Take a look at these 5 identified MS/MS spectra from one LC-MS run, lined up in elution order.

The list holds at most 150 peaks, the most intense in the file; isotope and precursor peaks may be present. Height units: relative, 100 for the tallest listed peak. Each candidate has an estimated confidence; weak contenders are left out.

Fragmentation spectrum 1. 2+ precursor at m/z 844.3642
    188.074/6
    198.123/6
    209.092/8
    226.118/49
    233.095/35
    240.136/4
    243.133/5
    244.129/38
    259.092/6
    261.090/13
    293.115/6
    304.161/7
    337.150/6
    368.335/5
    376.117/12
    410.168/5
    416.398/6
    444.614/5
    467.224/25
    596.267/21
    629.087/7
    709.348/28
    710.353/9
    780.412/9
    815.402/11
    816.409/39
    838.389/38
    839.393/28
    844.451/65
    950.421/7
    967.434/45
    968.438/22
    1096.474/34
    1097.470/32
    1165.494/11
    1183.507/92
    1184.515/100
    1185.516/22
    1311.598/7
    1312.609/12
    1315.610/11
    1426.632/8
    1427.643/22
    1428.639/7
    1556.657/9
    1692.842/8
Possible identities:
#1 MEDKSEEELEYER as its M+1 isotope [near certain, 99%]
Formula: C69H107N17O30S
Protein match: MIF4G domain-containing protein (LMXM_16_1600, E9AQX3)
Ion assignments:
ion	m/z
y2	304.161
y3	467.224
y4	596.267
y5	709.348
y6	838.389
y7	967.434
y8	1096.474
y9	1183.507
y10	1311.598
y11	1426.632
b2	261.090
b3	376.117
y9-H2O	1165.494
a2	233.095
internal-EL	243.133
internal-DK	244.129
internal-EE	259.092
internal-EY	293.115
y5 isotope	710.353
y6 isotope	839.393
y7 isotope	968.438
y8 isotope	1097.470
y9 isotope	1184.515
y9 2nd isotope	1185.516
y10 isotope	1312.609
y11 isotope	1427.643
y11 2nd isotope	1428.639

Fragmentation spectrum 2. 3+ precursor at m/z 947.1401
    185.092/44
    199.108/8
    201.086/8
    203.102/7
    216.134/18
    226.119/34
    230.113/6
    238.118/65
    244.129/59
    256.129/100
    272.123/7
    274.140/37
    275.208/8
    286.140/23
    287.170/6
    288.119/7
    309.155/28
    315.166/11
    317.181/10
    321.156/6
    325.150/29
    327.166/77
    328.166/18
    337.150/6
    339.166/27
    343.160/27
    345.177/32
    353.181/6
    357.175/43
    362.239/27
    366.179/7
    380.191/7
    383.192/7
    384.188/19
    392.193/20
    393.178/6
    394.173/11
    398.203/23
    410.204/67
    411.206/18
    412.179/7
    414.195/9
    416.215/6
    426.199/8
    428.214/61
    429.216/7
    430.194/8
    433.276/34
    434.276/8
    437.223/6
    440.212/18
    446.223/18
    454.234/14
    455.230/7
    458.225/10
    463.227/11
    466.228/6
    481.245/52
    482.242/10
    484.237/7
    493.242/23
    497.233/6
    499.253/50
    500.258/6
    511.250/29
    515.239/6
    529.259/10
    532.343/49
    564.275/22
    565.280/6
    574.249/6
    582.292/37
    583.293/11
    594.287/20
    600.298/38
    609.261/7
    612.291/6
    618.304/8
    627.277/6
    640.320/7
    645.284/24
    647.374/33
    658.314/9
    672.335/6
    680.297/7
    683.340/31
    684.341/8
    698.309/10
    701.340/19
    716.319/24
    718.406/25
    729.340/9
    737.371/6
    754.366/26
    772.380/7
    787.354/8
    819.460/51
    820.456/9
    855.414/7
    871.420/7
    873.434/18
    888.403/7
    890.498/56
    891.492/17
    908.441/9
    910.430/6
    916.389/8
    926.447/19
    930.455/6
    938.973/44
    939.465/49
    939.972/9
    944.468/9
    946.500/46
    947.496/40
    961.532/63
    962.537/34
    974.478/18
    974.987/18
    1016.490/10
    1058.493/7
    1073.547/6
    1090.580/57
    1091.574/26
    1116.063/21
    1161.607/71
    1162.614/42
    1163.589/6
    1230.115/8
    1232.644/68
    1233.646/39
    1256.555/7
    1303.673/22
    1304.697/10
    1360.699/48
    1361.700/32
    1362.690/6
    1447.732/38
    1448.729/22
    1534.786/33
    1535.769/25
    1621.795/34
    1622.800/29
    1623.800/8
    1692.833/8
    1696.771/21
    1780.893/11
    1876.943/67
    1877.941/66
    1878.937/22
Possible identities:
#1 TAATTATTATAPSASSSGAAAEAATADVASKK as its M+1 isotope [near certain, 99%]
Formula: C115H196N34O49
Protein match: Rab-GAP TBC domain-containing protein (LMXM_36_6370, E9AU73)
Ion assignments:
ion	m/z
y2	275.208
y3	362.239
y4	433.276
y5	532.343
y6	647.374
y7	718.406
y8	819.460
y9	890.498
y10	961.532
y11	1090.580
y12	1161.607
y13	1232.644
y14	1303.673
y15	1360.699
y16	1447.732
y17	1534.786
y18	1621.795
y19	1692.833
y21	1876.943
y21++	938.973
y22++	974.478
b3	244.129
b4	345.177
b5	446.223
b7	618.304
y11-NH3	1073.547
y15-NH3++	672.335
y21-NH3++	930.455
y23-NH3++	1016.490
b3-H2O	226.119
b4-H2O	327.166
b5-H2O	428.214
b6-H2O	499.253
b7-H2O	600.298
b8-H2O	701.340
b9-H2O	772.380
b10-H2O	873.434
b11-H2O	944.468
a3	216.134
a4	317.181
internal-PS	185.092
internal-AE	201.086
internal-TT	203.102
internal-APS-H2O	238.118
internal-APS	256.129
internal-AAE	272.123
internal-ATT	274.140
internal-ADV	286.140
internal-ASK	287.170
internal-TAD	288.119
internal-AATA	315.166
internal-PSAS	343.160
internal-TAPS	357.175
internal-PSASS	430.194
b4-H2O isotope	328.166
b5-H2O isotope	429.216
y4 isotope	434.276
b6-H2O isotope	500.258
y8 isotope	820.456
y10 isotope	962.537
y22++ isotope	974.987
y11 isotope	1091.574
y12 isotope	1162.614
y13 isotope	1233.646
y15 isotope	1361.700
y16 isotope	1448.729
y18 isotope	1622.800
y18 2nd isotope	1623.800
y21 isotope	1877.941
y21 2nd isotope	1878.937

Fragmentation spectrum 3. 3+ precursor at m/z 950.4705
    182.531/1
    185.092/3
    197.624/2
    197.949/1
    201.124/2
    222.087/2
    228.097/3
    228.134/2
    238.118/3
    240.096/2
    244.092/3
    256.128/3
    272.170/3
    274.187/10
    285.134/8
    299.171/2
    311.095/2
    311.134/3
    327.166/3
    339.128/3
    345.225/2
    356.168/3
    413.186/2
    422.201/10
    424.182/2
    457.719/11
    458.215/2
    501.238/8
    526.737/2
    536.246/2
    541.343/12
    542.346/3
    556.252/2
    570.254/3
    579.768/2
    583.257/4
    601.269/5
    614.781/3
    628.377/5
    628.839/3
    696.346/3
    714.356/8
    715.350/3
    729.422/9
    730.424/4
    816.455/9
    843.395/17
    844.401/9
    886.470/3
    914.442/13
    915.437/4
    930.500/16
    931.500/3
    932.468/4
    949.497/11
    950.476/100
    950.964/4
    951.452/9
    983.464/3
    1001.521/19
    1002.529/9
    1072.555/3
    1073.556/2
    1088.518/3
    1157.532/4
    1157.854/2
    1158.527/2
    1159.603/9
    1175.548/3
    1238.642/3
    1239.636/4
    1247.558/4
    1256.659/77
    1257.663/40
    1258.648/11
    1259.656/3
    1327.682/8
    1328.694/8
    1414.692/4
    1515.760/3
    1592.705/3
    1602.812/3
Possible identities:
#1 HFAGSTIEASSSASTSAPSAANSTSPVAVR as its M+1 isotope [very likely, 90%]
Formula: C118H190N36O46
Protein match: rRNA biogenesis protein-like protein (LMXM_20_0650, E9AUK8)
Ion assignments:
ion	m/z
y2	274.187
y3	345.225
y5	541.343
y6	628.377
y7	729.422
y8	816.455
y9	930.500
y10	1001.521
y11	1072.555
y12	1159.603
y13	1256.659
y13++	628.839
y14	1327.682
y16	1515.760
y17	1602.812
b2	285.134
b3	356.168
b4	413.186
b6	601.269
b7	714.356
b8	843.395
b8++	422.201
b9	914.442
b9++	457.719
b10++	501.238
b11	1088.518
b12	1175.548
b17	1592.705
y13-H2O	1238.642
y13-NH3	1239.636
b6-H2O	583.257
b7-H2O	696.346
b10-H2O	983.464
b12-H2O	1157.532
b13-H2O++	614.781
internal-PS	185.092
internal-SAP-H2O	238.118
internal-SAP	256.128
internal-APSA	327.166
y5 isotope	542.346
y7 isotope	730.424
b8 isotope	844.401
b9 isotope	915.437
y9 isotope	931.500
y10 isotope	1002.529
y11 isotope	1073.556
b12-H2O isotope	1158.527
y13 isotope	1257.663
y14 isotope	1328.694

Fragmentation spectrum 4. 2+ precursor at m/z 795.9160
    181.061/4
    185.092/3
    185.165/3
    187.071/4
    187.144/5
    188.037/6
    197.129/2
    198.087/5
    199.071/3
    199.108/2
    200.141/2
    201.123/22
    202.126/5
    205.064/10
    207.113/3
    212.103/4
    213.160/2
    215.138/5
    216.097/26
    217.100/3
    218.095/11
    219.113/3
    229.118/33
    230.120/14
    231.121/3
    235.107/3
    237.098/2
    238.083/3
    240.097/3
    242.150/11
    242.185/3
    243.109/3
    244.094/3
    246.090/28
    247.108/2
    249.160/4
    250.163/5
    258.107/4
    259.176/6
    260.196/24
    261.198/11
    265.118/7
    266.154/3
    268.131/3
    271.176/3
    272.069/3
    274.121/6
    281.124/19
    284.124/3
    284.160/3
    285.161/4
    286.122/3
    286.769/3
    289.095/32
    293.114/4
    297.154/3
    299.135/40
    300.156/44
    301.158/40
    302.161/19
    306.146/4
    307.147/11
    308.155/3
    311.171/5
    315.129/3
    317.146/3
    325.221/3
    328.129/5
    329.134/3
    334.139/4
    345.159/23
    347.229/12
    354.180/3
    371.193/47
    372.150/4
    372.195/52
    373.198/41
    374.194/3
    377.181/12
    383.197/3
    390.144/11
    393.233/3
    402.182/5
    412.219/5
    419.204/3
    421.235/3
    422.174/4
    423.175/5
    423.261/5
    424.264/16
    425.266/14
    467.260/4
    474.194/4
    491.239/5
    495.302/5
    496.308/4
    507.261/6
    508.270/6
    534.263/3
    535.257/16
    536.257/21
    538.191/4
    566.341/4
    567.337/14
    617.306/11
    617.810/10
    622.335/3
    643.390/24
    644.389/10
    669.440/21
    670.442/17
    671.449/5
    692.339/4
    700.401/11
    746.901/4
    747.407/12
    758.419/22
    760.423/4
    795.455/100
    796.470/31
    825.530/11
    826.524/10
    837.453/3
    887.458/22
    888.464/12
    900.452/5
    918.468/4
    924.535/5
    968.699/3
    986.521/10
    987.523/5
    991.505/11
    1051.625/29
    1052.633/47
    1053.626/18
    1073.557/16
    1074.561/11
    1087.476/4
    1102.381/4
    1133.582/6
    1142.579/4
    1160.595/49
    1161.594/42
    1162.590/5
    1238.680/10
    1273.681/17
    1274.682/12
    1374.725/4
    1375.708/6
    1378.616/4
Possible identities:
#1 NTTISSVEDANAVIR as its M+1 isotope [near certain, 99%]
Formula: C65H112N20O26
Protein match: fructose-bisphosphatase (LMXM_04_1160, E9AK97)
Ion assignments:
ion	m/z
y6	643.390
y7	758.419
y8	887.458
y9	986.521
y10	1073.557
y11	1160.595
y12	1273.681
y13	1374.725
b2	216.097
b3	317.146
y2-NH3	271.176
y7-NH3++	371.193
y11-H2O	1142.579
b2-H2O	198.087
b2-NH3	199.071
b3-H2O	299.135
b4-H2O	412.219
internal-DANA	372.150
b2 isotope	217.100
y6 isotope	644.389
y8 isotope	888.464
y9 isotope	987.523
y10 isotope	1074.561
y11 isotope	1161.594
y11 2nd isotope	1162.590
y12 isotope	1274.682

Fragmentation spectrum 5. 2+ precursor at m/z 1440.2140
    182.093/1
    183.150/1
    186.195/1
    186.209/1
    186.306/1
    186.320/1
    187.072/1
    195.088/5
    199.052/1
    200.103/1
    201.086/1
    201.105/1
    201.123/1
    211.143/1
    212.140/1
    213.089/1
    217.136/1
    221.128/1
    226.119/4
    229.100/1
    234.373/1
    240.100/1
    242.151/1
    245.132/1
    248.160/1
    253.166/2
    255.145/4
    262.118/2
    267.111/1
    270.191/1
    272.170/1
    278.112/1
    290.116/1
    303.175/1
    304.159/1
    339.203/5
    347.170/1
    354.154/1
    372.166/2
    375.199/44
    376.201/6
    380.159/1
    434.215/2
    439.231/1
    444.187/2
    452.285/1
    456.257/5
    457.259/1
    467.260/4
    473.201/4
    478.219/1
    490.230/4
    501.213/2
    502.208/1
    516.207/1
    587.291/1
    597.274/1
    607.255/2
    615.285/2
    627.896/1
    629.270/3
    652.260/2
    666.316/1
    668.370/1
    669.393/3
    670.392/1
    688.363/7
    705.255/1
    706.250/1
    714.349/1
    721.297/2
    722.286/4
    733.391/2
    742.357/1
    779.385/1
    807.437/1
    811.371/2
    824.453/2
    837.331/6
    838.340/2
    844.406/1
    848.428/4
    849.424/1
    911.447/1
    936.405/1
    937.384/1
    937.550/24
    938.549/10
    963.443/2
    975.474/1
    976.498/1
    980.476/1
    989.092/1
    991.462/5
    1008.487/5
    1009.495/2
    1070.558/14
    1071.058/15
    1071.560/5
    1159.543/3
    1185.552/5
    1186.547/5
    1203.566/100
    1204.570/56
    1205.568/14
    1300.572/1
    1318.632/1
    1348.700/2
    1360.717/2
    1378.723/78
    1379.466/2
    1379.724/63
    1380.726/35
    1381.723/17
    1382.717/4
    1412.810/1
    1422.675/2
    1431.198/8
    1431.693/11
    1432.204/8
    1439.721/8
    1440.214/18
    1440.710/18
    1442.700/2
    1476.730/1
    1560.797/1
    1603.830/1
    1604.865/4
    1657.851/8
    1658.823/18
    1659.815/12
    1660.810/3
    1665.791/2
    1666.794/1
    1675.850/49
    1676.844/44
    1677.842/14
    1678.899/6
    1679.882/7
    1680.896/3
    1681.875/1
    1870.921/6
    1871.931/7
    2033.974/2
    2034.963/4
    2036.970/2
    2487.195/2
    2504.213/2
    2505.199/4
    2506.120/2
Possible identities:
#1 QAFNYDIRPQLLTDPMGTEVVDAER as its M+1 isotope [very likely, 90%]
Formula: C125H196N34O42S
Protein match: Cilia- and flagella-associated protein 91 (LMXM_32_2220, E9B461)
Ion assignments:
ion	m/z
y2	304.159
y3	375.199
y4	490.230
y6	688.363
y9	975.474
y11	1203.566
y17	1870.921
y19++	1070.558
b2	200.103
b3	347.170
b8	1008.487
b14	1675.850
b22	2504.213
y4-NH3	473.201
y11-H2O	1185.552
y11-NH3	1186.547
y12-H2O	1300.572
b2-H2O	182.093
b4-NH3	444.187
b5-NH3	607.255
b6-H2O	721.297
b6-NH3	722.286
b8-NH3	991.462
b14-NH3	1658.823
b22-NH3	2487.195
precursor-NH3++	1431.198
internal-DA	187.072
internal-AE	201.086
internal-PM-CO	201.105
internal-DP	213.089
internal-PQ	226.119
internal-PM	229.100
internal-QL	242.151
internal-FN	262.118
internal-IR	270.191
internal-NY	278.112
internal-MGT	290.116
internal-PQL	339.203
internal-PQLL	452.285
internal-PMGTEV	615.285
y3 isotope	376.201
b8 isotope	1009.495
y19++ isotope	1071.058
y19++ 2nd isotope	1071.560
y11 isotope	1204.570
y11 2nd isotope	1205.568
precursor-NH3++ isotope	1431.693
precursor-NH3++ 2nd isotope	1432.204
b14-NH3 isotope	1659.815
b14-NH3 2nd isotope	1660.810
b14 isotope	1676.844
b14 2nd isotope	1677.842
y17 isotope	1871.931
b22 isotope	2505.199

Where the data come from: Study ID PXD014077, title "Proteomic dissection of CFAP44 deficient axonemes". Organism: Leishmania mexicana MHOM/GT/2001/U1103. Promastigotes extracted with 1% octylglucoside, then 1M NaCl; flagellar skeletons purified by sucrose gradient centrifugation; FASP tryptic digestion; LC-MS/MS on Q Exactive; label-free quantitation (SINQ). Experimental condition: strain: MHOM/GT/2001/U1103 Cas9 T7; material: flagellar skeletons (axonemes) of promastigotes; genotype: parental (Cas9 T7); extract: detergent- and salt-insoluble flagellar skeleton fraction. Proteolysis was carried out with trypsin. Setup: Q Exactive, HCD.